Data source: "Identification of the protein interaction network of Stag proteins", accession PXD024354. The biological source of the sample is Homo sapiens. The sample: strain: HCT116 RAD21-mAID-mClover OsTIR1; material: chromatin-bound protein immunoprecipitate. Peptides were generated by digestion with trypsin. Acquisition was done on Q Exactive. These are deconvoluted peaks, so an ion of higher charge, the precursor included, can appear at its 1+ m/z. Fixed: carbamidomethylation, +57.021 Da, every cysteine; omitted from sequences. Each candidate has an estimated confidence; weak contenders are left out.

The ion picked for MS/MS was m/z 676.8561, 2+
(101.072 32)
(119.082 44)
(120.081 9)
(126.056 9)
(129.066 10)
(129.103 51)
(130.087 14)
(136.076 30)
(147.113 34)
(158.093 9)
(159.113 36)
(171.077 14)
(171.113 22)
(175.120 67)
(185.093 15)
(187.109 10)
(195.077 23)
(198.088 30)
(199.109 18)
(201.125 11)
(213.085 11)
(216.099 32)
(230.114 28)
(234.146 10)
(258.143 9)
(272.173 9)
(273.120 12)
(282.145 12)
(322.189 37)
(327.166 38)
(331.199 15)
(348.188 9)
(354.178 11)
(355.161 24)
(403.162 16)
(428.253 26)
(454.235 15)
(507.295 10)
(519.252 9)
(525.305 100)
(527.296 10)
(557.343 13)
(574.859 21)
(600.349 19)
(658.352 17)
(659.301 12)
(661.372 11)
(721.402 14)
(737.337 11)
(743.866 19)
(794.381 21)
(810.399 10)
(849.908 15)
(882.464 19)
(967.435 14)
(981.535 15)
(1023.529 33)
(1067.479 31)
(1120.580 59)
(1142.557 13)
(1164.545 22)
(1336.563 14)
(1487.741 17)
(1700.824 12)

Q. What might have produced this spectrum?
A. {"QSGVVVEEPPPSK": "confident"}

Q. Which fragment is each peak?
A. [(101.072, "a_1"), (129.103, "y_1-18"), (130.087, "y_1-17"), (147.113, "y_1"), (198.088, "b_2-18"), (216.099, "b_2"), (234.146, "y_2"), (273.120, "b_3"), (282.145, "internal-PPS"), (331.199, "y_3"), (354.178, "b_4-18"), (355.161, "b_4-17"), (428.253, "y_4"), (454.235, "b_5-17"), (507.295, "y_5-18"), (525.305, "y_5"), (810.399, "b_8-18"), (882.464, "y_8"), (981.535, "y_9")]

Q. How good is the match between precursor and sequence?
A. Since the calculated m/z is 676.8564, the error works out to -0.5 ppm.

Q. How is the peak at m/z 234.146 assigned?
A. Identity of m/z 234.146: y_2 - the last 2 residues (SK), charge 1+.

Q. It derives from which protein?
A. Cyclin-dependent kinase 12 (CDK12, Q9NYV4), residues 1052 to 1064.

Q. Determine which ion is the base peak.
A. m/z 525.305 is assigned as y_5, that is, the last 5 residues (PPPSK), charge 1+.